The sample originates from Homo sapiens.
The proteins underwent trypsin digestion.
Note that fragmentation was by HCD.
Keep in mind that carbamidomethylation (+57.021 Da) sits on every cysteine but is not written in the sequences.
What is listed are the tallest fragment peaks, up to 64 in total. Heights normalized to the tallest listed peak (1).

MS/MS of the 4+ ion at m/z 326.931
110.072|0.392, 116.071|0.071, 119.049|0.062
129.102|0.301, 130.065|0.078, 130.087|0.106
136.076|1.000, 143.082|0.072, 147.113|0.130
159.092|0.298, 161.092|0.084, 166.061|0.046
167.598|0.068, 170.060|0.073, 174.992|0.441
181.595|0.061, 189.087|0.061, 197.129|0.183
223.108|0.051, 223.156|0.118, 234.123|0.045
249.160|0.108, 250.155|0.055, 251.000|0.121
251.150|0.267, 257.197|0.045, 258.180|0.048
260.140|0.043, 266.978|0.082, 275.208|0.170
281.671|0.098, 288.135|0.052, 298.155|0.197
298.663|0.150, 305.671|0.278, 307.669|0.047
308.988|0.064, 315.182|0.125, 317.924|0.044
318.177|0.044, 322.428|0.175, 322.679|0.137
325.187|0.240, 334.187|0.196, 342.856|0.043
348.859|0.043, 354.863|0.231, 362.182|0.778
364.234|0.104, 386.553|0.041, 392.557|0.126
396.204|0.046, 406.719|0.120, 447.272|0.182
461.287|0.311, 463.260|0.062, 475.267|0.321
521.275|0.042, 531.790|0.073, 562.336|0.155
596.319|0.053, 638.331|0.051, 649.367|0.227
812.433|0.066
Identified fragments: y1 (147.113), y2 (275.208), y3 (461.287), y4 (562.336), y4 2+ (281.671), y5 (649.367), y5 2+ (325.187), y6 (812.433), y6 2+ (406.719), y7 2+ (463.260), y8 2+ (531.790), y8 3+ (354.863), y9 3+ (392.557), y1-H2O (129.102), y1-NH3 (130.087), y2-H2O (257.197), y2-NH3 (258.180), b3-H2O (362.182), b3-H2O 2+ (181.595), b4-H2O (475.267), b5-H2O (638.331), parent-H2O 4+ (322.428), internal ST-CO (161.092), internal ST (189.087), internal LH-CO (223.156), internal LH (251.150), internal TW-CO (260.140), internal TW (288.135), internal WK (315.182), internal LHL (364.234), immonium H (110.072), immonium Y (136.076), immonium W (159.092), parent-H2O 4+ isotope (322.679)
Putative IDs:
  ELHLYSTWKK: 0.99
Modified residues: none
Matched intensity: 68%
Measured neutral mass: 1303.695 Da
Stretches of unproven order: none